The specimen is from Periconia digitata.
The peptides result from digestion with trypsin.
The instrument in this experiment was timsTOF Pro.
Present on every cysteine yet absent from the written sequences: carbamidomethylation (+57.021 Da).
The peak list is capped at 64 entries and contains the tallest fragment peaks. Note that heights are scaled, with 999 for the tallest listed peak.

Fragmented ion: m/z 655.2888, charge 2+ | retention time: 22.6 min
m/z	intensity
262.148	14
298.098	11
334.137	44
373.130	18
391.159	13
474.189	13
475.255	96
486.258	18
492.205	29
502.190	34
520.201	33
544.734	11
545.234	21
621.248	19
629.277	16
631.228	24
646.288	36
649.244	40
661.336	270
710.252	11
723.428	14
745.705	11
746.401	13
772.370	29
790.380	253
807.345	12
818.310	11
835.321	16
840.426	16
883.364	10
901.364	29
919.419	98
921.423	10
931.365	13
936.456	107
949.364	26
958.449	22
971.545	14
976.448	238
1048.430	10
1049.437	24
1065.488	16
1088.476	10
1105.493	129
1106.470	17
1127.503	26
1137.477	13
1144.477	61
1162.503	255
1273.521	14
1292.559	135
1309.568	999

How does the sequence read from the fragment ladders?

Converting the precursor at m/z 655.2888 (2+) to neutral mass gives 1308.563 Da.

Reading from the C-terminal end, the y series starts at water plus a proton (19.018):
y2 262.148: +243.130 = tentatively D + K, or R + S, order unknown
y4 475.255: +213.107 = tentatively G + R, or N + V, order unknown
y5 661.336: +186.081 = W
y6 790.380: +129.044 = E
y7 919.419: +129.039 = E
y8 976.448: +57.029 = G
y9 1105.493: +129.045 = E
y10 1162.503: +57.010 = G
From the end of the y ladder to the whole peptide (MH+): 147.07 = F

b ions read from the N-terminal end; the starting point is a proton (1.007):
b(n) 334.137: +333.130 = tentatively F + W, or M(+15.99) + W, order unknown
b(n) 391.159: +57.022 = G
b(n) 520.201: +129.042 = E
b(n) 649.244: +129.043 = E
b(n) 835.321: +186.077 = W
b(n) 949.364: +114.043 = N
b(n) 1048.430: +99.066 = V
Last b ion to MH+ minus water: 243.13 = tentatively D + K, or R + S, order unknown

That gives FGEGEEWNV{243.130}; these steps do not settle the rest.

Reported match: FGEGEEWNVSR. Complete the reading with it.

SR accounts for the 243.130 gap (calc. 243.133).
Whole peptide: calculated 1308.573 Da, measured 1308.563.

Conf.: firm, 99%
Peak annotations: y(2) (262.148) | y(4) (475.255) | y(5) (661.336) | y(6) (790.380) | y(7) (919.419) | y(8) (976.448) | y(9) (1105.493) | y(10) (1162.503) | b(3) (334.137) | b(4) (391.159) | b(5) (520.201) | b(6) (649.244) | b(7) (835.321) | b(8) (949.364) | b(9) (1048.430) | y(6)-H2O (772.370) | y(9)-NH3++ (544.734) | b(5)-H2O (502.190) | b(6)-H2O (631.228) | b(8)-H2O (931.365) | a(5) (492.205) | a(6) (621.248) | parent-H2O++ (646.288) | parent (1309.568)